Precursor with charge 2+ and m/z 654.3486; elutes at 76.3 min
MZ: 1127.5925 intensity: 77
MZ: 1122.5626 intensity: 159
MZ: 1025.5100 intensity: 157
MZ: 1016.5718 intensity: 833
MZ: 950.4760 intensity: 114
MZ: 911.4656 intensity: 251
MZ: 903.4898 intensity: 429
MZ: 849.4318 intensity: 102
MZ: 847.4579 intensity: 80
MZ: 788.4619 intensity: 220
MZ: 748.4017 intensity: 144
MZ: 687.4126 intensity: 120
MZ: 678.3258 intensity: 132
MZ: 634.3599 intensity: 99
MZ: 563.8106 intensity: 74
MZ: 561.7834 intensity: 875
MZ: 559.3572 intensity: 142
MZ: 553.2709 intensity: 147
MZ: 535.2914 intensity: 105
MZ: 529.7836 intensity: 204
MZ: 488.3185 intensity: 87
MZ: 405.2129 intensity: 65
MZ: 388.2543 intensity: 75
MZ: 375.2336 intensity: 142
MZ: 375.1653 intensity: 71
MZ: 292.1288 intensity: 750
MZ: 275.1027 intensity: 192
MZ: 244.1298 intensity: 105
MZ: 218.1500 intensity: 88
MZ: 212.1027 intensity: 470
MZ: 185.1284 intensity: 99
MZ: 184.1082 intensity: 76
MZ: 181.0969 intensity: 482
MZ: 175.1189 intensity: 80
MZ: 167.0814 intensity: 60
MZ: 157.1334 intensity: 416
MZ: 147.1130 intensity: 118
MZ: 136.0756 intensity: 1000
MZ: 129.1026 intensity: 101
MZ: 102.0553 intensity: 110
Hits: {"YQLDTQALSLR": 0.99}
Monoisotopic mass: 1306.6881 Da | Matched intensity: 51% | Backbone bonds with an ion: 8 of 10 | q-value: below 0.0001 | Protein: Co-chaperone protein HscB (hscB, P0A6M1) | Residues whose order the peaks leave open: Y1-Q2, S9-L10
Annotation: immonium Y 136.0756, y9 1016.5718, b2 292.1288, y8 903.4898, internal-AL-CO 157.1334, y7 788.4619, b2-NH3 275.1027, y5 559.3572, y3 375.2336, y6 687.4126, internal-AL 185.1284, y4 488.3185, y1 175.1189, y10-H2O^2 563.8106, b3 405.2129

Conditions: The analysed material came from Escherichia coli. Conditions of this sample: strain: K-12; material: cell pellet; medium: M9 minimal medium with glucose. Protease: trypsin. Instrument: Q Exactive Plus (fragmentation by HCD).